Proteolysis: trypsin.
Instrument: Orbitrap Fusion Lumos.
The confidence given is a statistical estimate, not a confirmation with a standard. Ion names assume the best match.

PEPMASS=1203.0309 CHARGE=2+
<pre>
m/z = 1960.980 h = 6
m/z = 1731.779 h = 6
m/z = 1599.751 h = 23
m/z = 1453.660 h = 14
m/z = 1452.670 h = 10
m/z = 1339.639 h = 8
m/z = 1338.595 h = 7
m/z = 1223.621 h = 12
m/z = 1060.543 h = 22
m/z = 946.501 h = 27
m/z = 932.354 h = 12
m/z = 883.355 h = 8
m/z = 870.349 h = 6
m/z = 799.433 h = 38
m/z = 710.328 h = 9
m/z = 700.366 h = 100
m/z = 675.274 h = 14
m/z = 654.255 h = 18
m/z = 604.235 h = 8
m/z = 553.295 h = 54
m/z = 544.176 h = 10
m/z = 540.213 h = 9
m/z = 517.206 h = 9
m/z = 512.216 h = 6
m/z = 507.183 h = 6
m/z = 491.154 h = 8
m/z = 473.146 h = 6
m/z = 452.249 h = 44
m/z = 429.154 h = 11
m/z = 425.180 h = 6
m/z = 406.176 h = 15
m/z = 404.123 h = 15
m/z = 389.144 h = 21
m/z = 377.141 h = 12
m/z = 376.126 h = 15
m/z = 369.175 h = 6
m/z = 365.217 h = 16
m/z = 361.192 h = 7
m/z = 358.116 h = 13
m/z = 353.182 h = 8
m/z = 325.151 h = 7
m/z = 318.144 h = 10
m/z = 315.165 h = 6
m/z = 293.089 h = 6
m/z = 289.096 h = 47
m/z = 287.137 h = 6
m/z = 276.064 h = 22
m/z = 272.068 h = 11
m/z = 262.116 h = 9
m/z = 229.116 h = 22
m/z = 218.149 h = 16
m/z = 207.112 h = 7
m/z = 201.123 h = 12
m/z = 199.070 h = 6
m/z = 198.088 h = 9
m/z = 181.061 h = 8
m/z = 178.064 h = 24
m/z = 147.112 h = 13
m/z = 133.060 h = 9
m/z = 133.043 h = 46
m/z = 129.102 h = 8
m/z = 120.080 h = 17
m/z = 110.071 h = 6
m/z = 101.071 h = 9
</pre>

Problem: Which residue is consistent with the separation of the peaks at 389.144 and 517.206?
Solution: The separation is 128.062, consistent with glutamine (Q) at residue mass 128.059.

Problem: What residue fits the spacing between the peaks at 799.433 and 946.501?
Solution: Gap: 147.068 | Match: phenylalanine (F) | Residue mass: 147.068

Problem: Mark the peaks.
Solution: {"101.07": "immonium Q", "120.08": "immonium F", "129.10": "y1-H2O", "133.04": "immonium C(cam)", "147.11": "y1", "201.12": "a2", "218.15": "y2", "229.12": "b2", "262.12": "internal FN", "276.06": "internal DC[Carbamidomethyl]", "287.14": "internal QSA", "289.10": "internal C[Carbamidomethyl]Q", "358.12": "internal C[Carbamidomethyl]QS-H2O", "365.22": "y3", "376.13": "internal C[Carbamidomethyl]QS", "377.14": "internal FND", "389.14": "b3", "404.12": "internal DC[Carbamidomethyl]Q", "425.18": "internal YNF", "452.25": "y4", "491.15": "internal DC[Carbamidomethyl]QS", "507.18": "internal NDYN", "517.21": "b4", "553.30": "y5", "604.24": "b5", "675.27": "b6", "700.37": "y6", "799.43": "y7", "946.50": "y8", "1060.54": "y9", "1452.67": "y12", "1599.75": "y13"}

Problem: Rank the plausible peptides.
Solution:
1. LDC[Carbamidomethyl]QSAMFNDYNFVFTSFAK | 99%

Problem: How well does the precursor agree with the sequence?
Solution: That is an error of -1.3 ppm, since the calculated m/z is 1203.0325.

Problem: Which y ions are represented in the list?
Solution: y1, y2, y3, y4, y5, y6, y7, y8, y9, y12 and y13.